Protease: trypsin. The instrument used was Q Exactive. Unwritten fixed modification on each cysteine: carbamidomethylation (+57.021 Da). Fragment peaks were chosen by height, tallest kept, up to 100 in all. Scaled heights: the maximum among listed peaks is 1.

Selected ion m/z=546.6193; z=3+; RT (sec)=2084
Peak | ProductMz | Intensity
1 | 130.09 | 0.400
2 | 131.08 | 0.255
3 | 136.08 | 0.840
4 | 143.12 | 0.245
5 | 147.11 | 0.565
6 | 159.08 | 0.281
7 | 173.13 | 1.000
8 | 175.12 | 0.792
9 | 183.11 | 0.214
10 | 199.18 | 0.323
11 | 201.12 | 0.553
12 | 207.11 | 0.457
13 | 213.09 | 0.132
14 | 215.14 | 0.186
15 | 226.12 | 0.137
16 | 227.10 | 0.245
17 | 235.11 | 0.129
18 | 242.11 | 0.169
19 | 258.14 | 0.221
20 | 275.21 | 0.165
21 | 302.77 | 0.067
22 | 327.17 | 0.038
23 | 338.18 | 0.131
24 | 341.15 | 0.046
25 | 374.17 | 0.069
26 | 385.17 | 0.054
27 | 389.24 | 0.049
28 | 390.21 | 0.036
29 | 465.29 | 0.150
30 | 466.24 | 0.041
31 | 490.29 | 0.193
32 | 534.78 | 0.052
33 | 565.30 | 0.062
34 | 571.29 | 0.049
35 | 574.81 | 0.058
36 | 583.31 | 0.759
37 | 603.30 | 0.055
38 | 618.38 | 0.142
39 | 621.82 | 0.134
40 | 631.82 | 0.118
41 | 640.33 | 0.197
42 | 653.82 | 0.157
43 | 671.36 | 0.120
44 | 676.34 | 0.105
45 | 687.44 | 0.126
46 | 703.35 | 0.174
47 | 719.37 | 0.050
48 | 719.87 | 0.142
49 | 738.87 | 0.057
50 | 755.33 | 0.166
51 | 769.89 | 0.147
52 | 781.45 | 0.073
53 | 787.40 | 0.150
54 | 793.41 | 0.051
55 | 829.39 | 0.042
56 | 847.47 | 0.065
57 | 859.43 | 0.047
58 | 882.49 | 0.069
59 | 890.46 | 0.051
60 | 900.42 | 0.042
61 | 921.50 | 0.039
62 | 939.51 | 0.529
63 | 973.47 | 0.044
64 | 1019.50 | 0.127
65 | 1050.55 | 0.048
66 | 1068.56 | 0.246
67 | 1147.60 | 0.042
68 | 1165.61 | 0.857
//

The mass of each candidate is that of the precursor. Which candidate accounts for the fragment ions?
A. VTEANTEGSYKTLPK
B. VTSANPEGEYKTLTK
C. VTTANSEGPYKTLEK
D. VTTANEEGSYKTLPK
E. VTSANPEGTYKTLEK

VTSANPEGTYKTLEK, listed as E.

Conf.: confident, 99%
Identified fragments:
mz,ion
147.11,y1
389.24,y3
490.29,y4
618.38,y5
781.45,y6
882.49,y7
939.51,y8
1068.56,y9
534.78,y9++
1165.61,y10
583.31,y10++
640.33,y11++
719.37,y13++
769.89,y14++
201.12,b2
130.09,y1-NH3
258.14,y2-H2O
921.50,y8-H2O
1050.55,y9-H2O
1147.60,y10-H2O
631.82,y11-NH3++
183.11,b2-H2O
173.13,a2
131.08,int SA-CO
159.08,int SA
215.14,int TL
227.10,int PE
341.15,int NPE
374.17,int TSAN
385.17,int PEGT
136.08,imm Y